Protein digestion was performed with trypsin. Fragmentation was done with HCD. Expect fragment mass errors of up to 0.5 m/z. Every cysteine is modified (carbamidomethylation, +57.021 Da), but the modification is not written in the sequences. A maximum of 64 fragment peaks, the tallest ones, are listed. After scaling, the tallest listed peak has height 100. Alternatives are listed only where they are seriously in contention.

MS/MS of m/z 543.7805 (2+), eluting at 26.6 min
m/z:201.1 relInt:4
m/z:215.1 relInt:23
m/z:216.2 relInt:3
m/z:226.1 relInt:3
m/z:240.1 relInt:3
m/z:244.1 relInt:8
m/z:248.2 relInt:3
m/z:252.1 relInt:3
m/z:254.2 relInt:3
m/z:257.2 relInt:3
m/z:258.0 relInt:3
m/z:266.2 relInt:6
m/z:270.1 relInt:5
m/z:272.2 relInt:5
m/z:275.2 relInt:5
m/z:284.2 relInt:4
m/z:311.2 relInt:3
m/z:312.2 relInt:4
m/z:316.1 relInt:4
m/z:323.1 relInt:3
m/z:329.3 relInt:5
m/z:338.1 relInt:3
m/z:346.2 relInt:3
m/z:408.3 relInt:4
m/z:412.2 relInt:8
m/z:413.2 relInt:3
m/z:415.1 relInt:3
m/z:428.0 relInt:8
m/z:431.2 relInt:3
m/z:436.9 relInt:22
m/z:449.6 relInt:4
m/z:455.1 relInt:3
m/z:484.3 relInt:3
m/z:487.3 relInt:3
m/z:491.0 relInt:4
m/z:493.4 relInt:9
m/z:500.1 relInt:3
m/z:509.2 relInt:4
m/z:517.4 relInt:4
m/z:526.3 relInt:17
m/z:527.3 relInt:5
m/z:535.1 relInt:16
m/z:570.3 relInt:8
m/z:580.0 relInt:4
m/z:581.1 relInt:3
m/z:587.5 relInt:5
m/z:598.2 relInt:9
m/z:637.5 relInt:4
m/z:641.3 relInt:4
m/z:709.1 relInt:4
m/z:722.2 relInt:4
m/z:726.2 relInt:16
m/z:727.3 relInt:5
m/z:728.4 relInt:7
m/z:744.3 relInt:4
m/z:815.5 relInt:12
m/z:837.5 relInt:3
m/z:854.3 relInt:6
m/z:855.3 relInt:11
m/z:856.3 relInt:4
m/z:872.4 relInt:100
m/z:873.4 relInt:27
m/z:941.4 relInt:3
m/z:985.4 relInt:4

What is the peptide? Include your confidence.
TIGSSDNHKK
Confidence: firm

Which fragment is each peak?
275.2	y2
412.2	y3
526.3	y4
641.3	y5
728.4	y6
815.5	y7
872.4	y8
436.9	y8 2+
493.4	y9 2+
215.1	b2
272.2	b3
257.2	y2-H2O
509.2	y4-NH3
855.3	y8-NH3
254.2	b3-H2O
244.1	a3
535.1	precursor-H2O 2+
413.2	y3 iso1
527.3	y4 iso1
856.3	y8-NH3 iso1
873.4	y8 iso1

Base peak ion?
m/z 872.4 is assigned as y8, that is, the last 8 residues (GSSDNHKK), charge 1+.

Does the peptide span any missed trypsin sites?
After K9; 1 in total.

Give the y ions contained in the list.
y2, y3, y4, y5, y6, y7, y8 and y9.

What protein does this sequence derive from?
Flotillin-like protein FloA (floA, P54466), residues 183 to 192.